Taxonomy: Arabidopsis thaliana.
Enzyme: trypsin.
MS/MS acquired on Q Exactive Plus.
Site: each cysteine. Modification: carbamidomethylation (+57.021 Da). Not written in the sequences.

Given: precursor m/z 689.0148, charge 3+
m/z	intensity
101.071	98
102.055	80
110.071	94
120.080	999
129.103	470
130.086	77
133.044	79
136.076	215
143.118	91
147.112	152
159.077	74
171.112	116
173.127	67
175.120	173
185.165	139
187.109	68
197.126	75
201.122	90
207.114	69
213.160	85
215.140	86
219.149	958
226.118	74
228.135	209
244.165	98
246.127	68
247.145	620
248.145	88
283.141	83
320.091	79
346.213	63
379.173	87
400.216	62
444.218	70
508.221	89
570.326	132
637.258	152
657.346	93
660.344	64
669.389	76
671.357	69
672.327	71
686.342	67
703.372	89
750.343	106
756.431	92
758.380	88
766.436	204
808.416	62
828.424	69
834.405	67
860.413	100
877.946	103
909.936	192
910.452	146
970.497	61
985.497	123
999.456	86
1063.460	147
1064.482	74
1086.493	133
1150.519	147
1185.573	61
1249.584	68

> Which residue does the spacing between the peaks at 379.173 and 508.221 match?
The distance between the peaks is 129.048, which fits the residue mass of glutamate (E), 129.043.

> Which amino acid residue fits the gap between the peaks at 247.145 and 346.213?
The spacing of 99.068 matches valine (V), whose residue mass is 99.068.

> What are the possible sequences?
FVVGLGDKVSPTDIEEGM(ox)R (confident)

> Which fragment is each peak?
102.055 imm. E; 120.080 imm. F; 143.118 int GL-CO; 171.112 int GL; 175.120 y1; 187.109 int VS; 219.149 a2; 228.135 int GLG; 247.145 b2; 346.213 b3; 379.173 y3; 400.216 b8-NH3^2; 444.218 y4-CH4SO; 508.221 y4; 637.258 y5; 686.342 y6-CH4SO; 750.343 y6; 860.413 y16^2; 877.946 y17-CH4SO^2; 909.936 y17^2; 1063.460 y9; 1150.519 y10; 1185.573 y11-CH4SO; 1249.584 y11

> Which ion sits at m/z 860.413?
m/z 860.413 = y16^2; the last 16 residues (GLGDKVSPTDIEEGMR), charge 2+.

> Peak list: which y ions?
y1, y3, y4, y5, y6, y9, y10, y11, y16 and y17.